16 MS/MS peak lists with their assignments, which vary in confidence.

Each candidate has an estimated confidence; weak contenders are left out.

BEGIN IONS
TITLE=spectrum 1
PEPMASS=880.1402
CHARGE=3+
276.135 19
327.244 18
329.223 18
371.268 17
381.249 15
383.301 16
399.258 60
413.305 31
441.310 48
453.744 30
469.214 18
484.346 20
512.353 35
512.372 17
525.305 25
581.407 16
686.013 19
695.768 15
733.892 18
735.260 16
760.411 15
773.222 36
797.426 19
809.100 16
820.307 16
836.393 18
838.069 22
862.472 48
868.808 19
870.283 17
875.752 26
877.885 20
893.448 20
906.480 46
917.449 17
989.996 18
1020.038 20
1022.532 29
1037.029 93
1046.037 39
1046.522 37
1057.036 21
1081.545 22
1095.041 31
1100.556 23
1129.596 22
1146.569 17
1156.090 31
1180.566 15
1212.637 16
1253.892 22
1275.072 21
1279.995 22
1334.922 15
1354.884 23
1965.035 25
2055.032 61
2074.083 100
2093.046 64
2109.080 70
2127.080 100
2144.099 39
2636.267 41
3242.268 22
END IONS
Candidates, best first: not identified
Measured neutral mass: 2637.399 Da

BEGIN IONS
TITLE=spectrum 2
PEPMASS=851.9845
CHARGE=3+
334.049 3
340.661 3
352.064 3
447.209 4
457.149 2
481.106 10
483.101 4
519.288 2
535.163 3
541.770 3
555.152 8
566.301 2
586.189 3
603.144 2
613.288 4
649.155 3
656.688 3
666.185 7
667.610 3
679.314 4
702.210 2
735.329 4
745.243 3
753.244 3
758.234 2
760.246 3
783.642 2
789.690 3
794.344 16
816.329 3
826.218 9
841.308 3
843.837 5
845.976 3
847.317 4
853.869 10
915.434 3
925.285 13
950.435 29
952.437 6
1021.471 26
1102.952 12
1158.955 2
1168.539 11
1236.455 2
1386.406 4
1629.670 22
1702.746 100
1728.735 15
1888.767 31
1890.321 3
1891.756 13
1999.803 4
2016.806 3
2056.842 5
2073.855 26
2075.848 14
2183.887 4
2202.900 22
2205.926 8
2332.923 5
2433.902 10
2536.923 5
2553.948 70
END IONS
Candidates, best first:
#1 C(+119.00)EEGQC(+57.02)VC(+57.02)DEGFAGVDC(+57.02)SEKR, probability 0.85
Modifications: cysteinylation on C1, carbamidomethylation on C6, carbamidomethylation on C8 and carbamidomethylation on C17; Theoretical neutral mass: 2552.9335 Da; From protein: Tenascin (TNC, P24821); Measured neutral mass: 2552.932 Da
Peak identities: 334.05 = b2-H2O, 352.06 = b2, 447.21 = y7^2, 481.11 = b3, 519.29 = y4, 535.16 = int C(+57.02)VC(+57.02)D, 613.29 = y11^2, 649.16 = b5-NH3, 666.19 = b5, 679.31 = y5, 735.33 = y13^2, 794.34 = y6, 826.22 = b6, 845.98 = prec-H2O^3, 925.29 = b7, 950.44 = y8, 1021.47 = y9, 1168.54 = y10, 1386.41 = b11, 1629.67 = y14, 1728.74 = y15, 1888.77 = y16, 1999.80 = y17-NH3, 2016.81 = y17, 2056.84 = y18-NH3, 2073.86 = y18, 2202.90 = y19, 2553.95 = prec

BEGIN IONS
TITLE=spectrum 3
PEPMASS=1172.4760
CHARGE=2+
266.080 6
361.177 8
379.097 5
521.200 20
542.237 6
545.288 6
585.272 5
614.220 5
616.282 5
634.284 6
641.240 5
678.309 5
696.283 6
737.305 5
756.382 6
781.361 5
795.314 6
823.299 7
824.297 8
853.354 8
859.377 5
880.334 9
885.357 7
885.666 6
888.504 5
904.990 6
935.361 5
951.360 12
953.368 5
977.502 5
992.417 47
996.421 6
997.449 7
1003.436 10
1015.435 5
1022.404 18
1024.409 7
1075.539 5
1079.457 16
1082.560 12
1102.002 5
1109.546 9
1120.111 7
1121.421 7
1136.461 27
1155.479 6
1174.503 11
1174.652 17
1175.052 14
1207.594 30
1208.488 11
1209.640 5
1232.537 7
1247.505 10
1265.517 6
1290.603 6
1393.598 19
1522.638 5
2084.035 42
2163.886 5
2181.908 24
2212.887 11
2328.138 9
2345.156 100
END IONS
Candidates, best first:
#1 SQC(+57.02)C(+57.02)SSLGAAWGSPC(+57.02)TLC(+57.02)QVD, probability 0.99
Modifications: carbamidomethylation on C3, carbamidomethylation on C4, carbamidomethylation on C15 and carbamidomethylation on C18; Theoretical neutral mass: 2342.9388 Da; From protein: Fibrillin-1 (FBN1, P35555); Measured neutral mass: 2342.937 Da
Peak identities: 361.18 = y3, 521.20 = y4, 616.28 = y5-H2O, 634.28 = y5, 795.31 = a7, 823.30 = b7, 880.33 = b8, 951.36 = b9, 992.42 = y8, 1022.40 = b10, 1079.46 = y9, 1136.46 = y10, 1208.49 = b11, 1247.51 = b12-H2O, 1265.52 = b12, 1393.60 = y12

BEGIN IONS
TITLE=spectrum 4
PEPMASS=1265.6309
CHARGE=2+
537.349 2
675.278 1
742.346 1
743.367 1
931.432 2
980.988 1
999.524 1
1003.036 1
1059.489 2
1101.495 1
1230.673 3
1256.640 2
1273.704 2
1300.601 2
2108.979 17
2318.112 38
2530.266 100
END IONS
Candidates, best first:
#1 IVPLP(+15.99)GPP(+15.99)GAEGLPGSP(+15.99)GFP(+15.99)GPQGDR, probability 0.30
Measured neutral mass: 2529.247 Da
Peak identities: 742.35 = y7, 1059.49 = y10, 1230.67 = b13, 1256.64 = prec-H2O^2, 1300.60 = y13, 2318.11 = y24, 2530.27 = prec

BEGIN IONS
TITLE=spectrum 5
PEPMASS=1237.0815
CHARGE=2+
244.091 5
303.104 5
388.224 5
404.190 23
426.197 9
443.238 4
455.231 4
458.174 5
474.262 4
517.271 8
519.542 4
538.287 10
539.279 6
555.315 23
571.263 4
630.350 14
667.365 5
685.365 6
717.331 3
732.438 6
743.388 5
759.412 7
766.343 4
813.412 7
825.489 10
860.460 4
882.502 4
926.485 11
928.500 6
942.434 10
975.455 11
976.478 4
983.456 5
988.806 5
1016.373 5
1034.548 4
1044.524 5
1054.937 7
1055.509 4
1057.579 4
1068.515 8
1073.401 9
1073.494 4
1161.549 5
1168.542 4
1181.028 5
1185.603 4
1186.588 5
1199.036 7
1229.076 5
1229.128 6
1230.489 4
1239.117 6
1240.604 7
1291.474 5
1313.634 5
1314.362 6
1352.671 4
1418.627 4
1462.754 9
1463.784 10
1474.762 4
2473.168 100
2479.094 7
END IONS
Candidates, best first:
#1 IAQLEEELEEEQGN(+0.98)TELINDR, probability 0.30
#2 IAQLEEELEEEQ(+0.98)GNTELINDR, probability 0.10
Measured neutral mass: 2472.148 Da
Peak identities, assuming the first: 404.19 = y3, 517.27 = y4, 538.29 = b5-NH3, 555.32 = b5, 630.35 = y5, 759.41 = y6, 813.41 = b7, 860.46 = y7, 926.49 = b8, 975.46 = y8, 1055.51 = b9, 1313.63 = b11, 1418.63 = y12, 2473.17 = prec

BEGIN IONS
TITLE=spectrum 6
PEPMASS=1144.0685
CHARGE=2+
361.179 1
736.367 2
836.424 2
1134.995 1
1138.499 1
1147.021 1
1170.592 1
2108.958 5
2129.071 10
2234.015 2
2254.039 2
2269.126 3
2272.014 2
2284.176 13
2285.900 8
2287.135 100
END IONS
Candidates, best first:
#1 TGPP(+15.99)GPGGVVGPQGPTGETGPIGER, probability 0.20
#2 TGPPGP(+15.99)GGVVGPQGPTGETGPIGER, probability 0.20
Measured neutral mass: 2286.122 Da
Peak identities, assuming the first: 361.18 = y3, 736.37 = b9, 1170.59 = y12, 2129.07 = y23, 2287.14 = prec

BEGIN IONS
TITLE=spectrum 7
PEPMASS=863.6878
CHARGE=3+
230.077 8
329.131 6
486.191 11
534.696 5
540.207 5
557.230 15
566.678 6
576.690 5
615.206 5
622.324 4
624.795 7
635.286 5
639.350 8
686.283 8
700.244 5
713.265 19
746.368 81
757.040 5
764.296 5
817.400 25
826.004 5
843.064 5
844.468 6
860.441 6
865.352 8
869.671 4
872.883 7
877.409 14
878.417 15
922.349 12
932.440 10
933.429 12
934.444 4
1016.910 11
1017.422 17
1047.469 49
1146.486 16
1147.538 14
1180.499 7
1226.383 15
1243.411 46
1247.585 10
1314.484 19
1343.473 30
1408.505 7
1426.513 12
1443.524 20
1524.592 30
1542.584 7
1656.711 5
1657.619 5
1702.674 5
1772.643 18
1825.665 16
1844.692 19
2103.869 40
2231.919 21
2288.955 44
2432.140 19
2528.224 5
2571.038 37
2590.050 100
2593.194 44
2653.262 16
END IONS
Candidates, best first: unknown
Measured neutral mass: 2588.042 Da

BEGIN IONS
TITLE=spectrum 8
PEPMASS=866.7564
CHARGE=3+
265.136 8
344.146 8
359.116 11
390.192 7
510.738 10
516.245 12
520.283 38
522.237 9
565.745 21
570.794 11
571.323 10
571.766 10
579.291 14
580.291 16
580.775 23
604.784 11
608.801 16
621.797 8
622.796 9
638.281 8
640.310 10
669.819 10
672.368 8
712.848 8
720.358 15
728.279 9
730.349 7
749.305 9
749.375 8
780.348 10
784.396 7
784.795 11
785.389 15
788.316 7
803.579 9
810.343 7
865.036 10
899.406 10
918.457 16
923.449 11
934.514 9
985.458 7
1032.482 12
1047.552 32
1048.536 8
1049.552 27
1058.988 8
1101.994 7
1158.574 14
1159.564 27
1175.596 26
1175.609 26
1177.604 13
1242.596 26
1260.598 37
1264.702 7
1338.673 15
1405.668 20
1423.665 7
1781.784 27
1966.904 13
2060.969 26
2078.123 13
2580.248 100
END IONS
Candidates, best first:
#1 IIFHENYNAGTYQN(+0.98)DIALIEMK, probability 0.85
Modifications: deamidation on N14; Theoretical neutral mass: 2597.2472 Da; From protein: Complement factor I (CFI, P05156); Measured neutral mass: 2597.247 Da
Peak identities: 344.15 = int N(+0.98)DI, 516.25 = b8^2, 520.28 = y4, 571.77 = b10-NH3^2, 579.29 = y10-H2O^2, 580.29 = b10^2, 621.80 = b11-H2O^2, 720.36 = y12^2, 784.40 = y14^2, 1047.55 = y9, 1158.57 = y10-NH3, 1159.56 = b10, 1175.60 = y10, 1242.60 = b11-H2O, 1260.60 = b11, 1338.67 = y11, 1405.67 = b12-H2O, 1423.67 = b12, 1781.78 = b15, 2060.97 = b18-H2O

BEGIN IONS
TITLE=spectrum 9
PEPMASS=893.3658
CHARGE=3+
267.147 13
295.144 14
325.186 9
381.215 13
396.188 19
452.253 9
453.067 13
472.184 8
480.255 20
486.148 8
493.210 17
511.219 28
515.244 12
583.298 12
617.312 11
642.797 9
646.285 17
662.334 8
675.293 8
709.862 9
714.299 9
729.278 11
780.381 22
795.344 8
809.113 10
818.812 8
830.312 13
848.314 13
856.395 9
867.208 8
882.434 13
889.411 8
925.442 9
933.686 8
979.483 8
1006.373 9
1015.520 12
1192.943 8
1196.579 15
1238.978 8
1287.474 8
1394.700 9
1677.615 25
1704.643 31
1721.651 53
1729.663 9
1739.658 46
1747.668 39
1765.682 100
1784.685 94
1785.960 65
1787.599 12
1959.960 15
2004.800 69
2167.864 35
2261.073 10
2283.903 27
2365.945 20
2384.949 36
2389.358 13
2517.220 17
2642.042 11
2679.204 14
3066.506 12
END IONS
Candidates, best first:
#1 FFTDYGC(+57.02)DMEQGSVC(+57.02)TYHPGAVH, probability 0.90
Modifications: carbamidomethylation on C7 and carbamidomethylation on C15; Theoretical neutral mass: 2677.0672 Da; From protein: Sushi domain-containing protein 2 (SUSD2, Q9UGT4); Measured neutral mass: 2677.076 Da
Peak identities: 267.15 = a2, 295.14 = b2, 325.19 = int PGAV, 396.19 = b3, 480.26 = y5, 493.21 = b4-H2O, 511.22 = b4, 617.31 = y6, 642.80 = y12^2, 780.38 = y7, 1006.37 = b8, 2004.80 = y18, 2167.86 = y19, 2365.95 = y21-H2O

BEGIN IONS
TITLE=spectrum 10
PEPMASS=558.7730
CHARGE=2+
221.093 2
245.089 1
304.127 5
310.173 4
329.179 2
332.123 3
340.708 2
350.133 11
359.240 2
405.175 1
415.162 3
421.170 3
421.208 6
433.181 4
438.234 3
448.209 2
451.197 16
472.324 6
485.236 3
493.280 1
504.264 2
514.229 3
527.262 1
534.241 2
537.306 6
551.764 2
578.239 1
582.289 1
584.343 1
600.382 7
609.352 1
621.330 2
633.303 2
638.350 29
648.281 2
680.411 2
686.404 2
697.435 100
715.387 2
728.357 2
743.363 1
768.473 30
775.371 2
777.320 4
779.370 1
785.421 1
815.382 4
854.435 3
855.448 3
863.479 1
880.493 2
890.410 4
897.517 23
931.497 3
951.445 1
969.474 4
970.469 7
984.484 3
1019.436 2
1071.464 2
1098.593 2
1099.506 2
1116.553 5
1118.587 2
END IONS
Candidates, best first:
#1 FD(-18.01)SFTVQYK, probability 0.65
#2 FDS(-18.01)FTVQYK, probability 0.25
From protein: Tenascin-X (TNXB, P22105); Measured neutral mass: 1115.531 Da
Peak identities, assuming the first: 245.09 = b2, 304.13 = a3, 310.17 = y2, 332.12 = b3, 421.21 = y3-NH3, 438.23 = y3, 485.24 = y8^2, 537.31 = y4, 621.33 = y5-NH3, 638.35 = y5, 785.42 = y6, 854.44 = y7-H2O, 951.45 = y8-H2O, 969.47 = y8

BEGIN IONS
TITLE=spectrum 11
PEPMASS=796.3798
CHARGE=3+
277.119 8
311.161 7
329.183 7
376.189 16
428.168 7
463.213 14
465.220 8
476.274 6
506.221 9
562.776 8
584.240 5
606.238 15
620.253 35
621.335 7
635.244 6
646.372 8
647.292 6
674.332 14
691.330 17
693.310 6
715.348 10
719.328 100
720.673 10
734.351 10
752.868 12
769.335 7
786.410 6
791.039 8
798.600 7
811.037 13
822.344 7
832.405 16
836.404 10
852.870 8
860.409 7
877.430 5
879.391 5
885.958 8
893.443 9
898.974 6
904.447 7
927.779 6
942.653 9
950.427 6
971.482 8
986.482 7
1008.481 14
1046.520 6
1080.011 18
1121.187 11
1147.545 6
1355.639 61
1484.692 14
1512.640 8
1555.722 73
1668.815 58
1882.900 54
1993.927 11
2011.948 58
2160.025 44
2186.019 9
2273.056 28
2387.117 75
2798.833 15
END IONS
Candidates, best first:
#1 IDFEDVIAEPEGTHSFD(-18.01)GIWK, probability 0.10
#2 IDFEDVIAEPE(-18.01)GTHSFDGIWK, probability 0.10
#3 IDFEDVIAEPEGTHS(-18.01)FDGIWK, probability 0.10
#4 IDFEDVIAEPEGT(-18.01)HSFDGIWK, probability 0.05
Measured neutral mass: 2386.118 Da
Peak identities, assuming the first: 277.12 = int FE, 376.19 = b3, 620.25 = b5, 691.33 = a6, 719.33 = b6, 832.41 = b7, 971.48 = y8, 1080.01 = y19^2, 1355.64 = y12, 1484.69 = y13, 1555.72 = y14, 1668.82 = y15, 1882.90 = y17, 1993.93 = y18-H2O, 2011.95 = y18, 2387.12 = prec

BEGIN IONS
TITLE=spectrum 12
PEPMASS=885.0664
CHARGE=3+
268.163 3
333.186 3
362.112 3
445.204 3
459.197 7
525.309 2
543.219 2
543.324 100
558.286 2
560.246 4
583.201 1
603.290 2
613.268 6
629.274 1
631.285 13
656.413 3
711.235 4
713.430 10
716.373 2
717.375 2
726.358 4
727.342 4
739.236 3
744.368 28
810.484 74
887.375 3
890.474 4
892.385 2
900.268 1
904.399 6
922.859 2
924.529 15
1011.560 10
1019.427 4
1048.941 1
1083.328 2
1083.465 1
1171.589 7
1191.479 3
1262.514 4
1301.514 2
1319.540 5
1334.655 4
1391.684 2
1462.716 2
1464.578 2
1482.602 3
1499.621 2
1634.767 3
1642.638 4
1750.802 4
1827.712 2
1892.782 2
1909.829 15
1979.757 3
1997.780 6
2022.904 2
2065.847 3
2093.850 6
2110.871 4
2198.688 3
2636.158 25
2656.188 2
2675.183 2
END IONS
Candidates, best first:
#1 WSGQTAIC(+57.02)DN(+0.98)GAGYC(+57.02)SNPGIPIGTR, probability 0.95
Modifications: carbamidomethylation on C8, deamidation on N10 and carbamidomethylation on C15; Theoretical neutral mass: 2652.1697 Da; From protein: Complement factor B (CFB, P00751); Measured neutral mass: 2652.177 Da
Peak identities: 333.19 = y3, 362.11 = int C(+57.02)SN, 459.20 = b4, 525.31 = y5-H2O, 543.22 = b5-NH3, 543.32 = y5, 560.25 = b5, 603.29 = a6, 613.27 = b6-H2O, 631.29 = b6, 656.41 = y6, 713.43 = y7, 716.37 = a7, 726.36 = b7-H2O, 727.34 = b7-NH3, 744.37 = b7, 810.48 = y8, 887.38 = b8-NH3, 904.40 = b8, 924.53 = y9, 1011.56 = y10, 1019.43 = b9, 1171.59 = y11, 1191.48 = b11, 1262.51 = b12, 1301.51 = b13-H2O, 1319.54 = b13, 1334.66 = y12, 1391.68 = y13, 1462.72 = y14, 1464.58 = b14-H2O, 1482.60 = b14, 1634.77 = y16, 1642.64 = b15, 1892.78 = y18-NH3, 1909.83 = y18, 1979.76 = b19-H2O, 1997.78 = b19, 2022.90 = y19, 2093.85 = b20-NH3, 2110.87 = b20

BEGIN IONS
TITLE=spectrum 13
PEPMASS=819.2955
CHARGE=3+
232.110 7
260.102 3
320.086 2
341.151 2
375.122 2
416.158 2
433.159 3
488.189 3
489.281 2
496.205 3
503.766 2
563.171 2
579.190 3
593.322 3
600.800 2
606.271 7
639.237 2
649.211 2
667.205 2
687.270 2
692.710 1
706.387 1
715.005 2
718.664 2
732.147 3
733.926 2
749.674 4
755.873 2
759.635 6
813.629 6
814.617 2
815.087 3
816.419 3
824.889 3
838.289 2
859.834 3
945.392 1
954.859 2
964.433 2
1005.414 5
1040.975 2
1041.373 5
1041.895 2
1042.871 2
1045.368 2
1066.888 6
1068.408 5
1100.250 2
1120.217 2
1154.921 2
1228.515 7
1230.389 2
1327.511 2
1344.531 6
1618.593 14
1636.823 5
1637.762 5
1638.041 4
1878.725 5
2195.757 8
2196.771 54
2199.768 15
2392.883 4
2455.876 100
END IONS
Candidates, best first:
#1 C(+57.02)VN(+0.98)GM(+15.99)C(+57.02)VC(+57.02)DDGYTGEDC(+57.02)RDR, probability 0.60
Measured neutral mass: 2454.865 Da
Peak identities: 232.11 = a2, 260.10 = b2, 496.21 = y8-NH3^2, 579.19 = b5, 606.27 = y4, 813.63 = prec-NH3^3, 838.29 = b7, 1041.37 = y17^2, 1228.52 = y10, 1618.59 = y13, 2196.77 = y18, 2455.88 = prec

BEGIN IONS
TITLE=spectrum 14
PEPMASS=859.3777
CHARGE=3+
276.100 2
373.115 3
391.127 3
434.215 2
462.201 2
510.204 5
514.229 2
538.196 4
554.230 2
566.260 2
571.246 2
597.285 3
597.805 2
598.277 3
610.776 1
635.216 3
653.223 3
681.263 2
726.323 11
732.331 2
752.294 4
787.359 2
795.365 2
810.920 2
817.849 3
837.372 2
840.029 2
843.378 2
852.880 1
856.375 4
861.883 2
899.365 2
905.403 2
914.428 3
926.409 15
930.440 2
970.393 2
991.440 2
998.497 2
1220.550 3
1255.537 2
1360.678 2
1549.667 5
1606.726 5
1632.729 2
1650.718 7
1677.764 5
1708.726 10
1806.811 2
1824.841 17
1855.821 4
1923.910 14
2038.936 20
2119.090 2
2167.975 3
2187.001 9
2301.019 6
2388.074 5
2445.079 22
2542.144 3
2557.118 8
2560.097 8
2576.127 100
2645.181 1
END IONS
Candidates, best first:
#1 MGSDFDVFAHITNNTAEEYVC(+57.02)R, probability 0.99
Modifications: carbamidomethylation on C21; Theoretical neutral mass: 2575.1108 Da; From protein: Protein-glutamine gamma-glutamyltransferase 2 (TGM2, P21980); Measured neutral mass: 2575.111 Da
Peak identities: 276.10 = b3, 373.12 = b4-H2O, 391.13 = b4, 434.22 = y3, 510.20 = a5, 514.23 = y8^2, 538.20 = b5, 554.23 = b10^2, 571.25 = y9^2, 597.29 = y4, 610.78 = b11^2, 635.22 = b6-H2O, 653.22 = b6, 726.32 = y5, 752.29 = b7, 795.37 = y13-NH3^2, 837.37 = y6-H2O, 852.88 = b16-NH3^2, 899.37 = b8, 926.41 = y7, 970.39 = b9, 1220.55 = b11, 1255.54 = y10, 1549.67 = b14, 1606.73 = y13, 1632.73 = b15-H2O, 1650.72 = b15, 1677.76 = y14, 1806.81 = y15-H2O, 1824.84 = y15, 1923.91 = y16, 2038.94 = y17, 2167.98 = y18-H2O, 2301.02 = y19, 2388.07 = y20, 2445.08 = y21, 2576.13 = prec

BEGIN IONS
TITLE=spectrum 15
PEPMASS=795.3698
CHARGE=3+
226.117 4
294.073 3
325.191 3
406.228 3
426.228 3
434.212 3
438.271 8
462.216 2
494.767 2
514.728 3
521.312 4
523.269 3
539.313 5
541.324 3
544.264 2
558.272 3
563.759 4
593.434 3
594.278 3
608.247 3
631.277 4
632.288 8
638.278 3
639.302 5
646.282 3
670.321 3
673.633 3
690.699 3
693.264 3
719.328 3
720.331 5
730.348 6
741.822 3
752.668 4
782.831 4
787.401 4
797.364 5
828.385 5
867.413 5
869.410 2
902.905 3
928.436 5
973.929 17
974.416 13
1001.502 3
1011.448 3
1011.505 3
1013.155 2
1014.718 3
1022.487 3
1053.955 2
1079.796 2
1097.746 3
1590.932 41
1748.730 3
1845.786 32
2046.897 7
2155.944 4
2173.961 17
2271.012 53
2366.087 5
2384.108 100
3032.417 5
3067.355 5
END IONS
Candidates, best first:
#1 IPQVTPADSGEYVC(+57.02)HVSN(-17.03)GAGSR, probability 0.35
Measured neutral mass: 2383.088 Da
Peak identities: 434.21 = y9^2, 438.27 = b4, 521.31 = b5-H2O, 539.31 = b5, 563.76 = y11^2, 631.28 = y7, 730.35 = y8, 867.41 = y9, 973.93 = y19^2, 1748.73 = y17, 1845.79 = y18, 2155.94 = y21-H2O, 2173.96 = y21, 2271.01 = y22, 2384.11 = prec

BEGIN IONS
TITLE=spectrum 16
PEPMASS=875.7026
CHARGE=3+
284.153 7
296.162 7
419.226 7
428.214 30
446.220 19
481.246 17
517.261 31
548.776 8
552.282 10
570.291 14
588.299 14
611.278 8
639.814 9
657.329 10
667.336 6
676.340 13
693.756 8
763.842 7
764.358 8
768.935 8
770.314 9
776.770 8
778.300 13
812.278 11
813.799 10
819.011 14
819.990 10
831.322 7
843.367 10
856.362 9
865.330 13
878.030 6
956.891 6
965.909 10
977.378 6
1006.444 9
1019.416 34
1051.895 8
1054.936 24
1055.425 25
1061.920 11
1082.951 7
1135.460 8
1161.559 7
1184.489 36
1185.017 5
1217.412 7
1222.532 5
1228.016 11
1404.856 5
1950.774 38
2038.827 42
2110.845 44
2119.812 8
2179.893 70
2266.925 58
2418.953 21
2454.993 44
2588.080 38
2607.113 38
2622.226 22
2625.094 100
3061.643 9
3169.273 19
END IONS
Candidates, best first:
#1 GISTSAASPAVGTVGMDMDEDDDFSK + a sodium ion in place of a proton (+21.982 Da) (site open), probability 0.40
Measured neutral mass: 2624.086 Da
Peak identities: 428.21 = b5-H2O, 446.22 = b5, 517.26 = b6, 570.29 = b7-H2O, 588.30 = b7, 611.28 = y5, 657.33 = b8-H2O, 813.80 = y14^2, 819.01 = y24^3, 1019.42 = y19^2, 1054.94 = y20^2, 1184.49 = y23^2, 1228.02 = y24^2, 1950.77 = y18, 2179.89 = y21, 2266.93 = y22, 2454.99 = y24, 2625.09 = prec

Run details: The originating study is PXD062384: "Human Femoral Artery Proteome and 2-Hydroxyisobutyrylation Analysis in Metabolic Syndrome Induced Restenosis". Material from Homo sapiens was analysed. Digestion of the proteins employed trypsin. The data come from timsTOF Pro. Processing: isotope clusters collapsed and converted to charge 1; other peaks left as measured.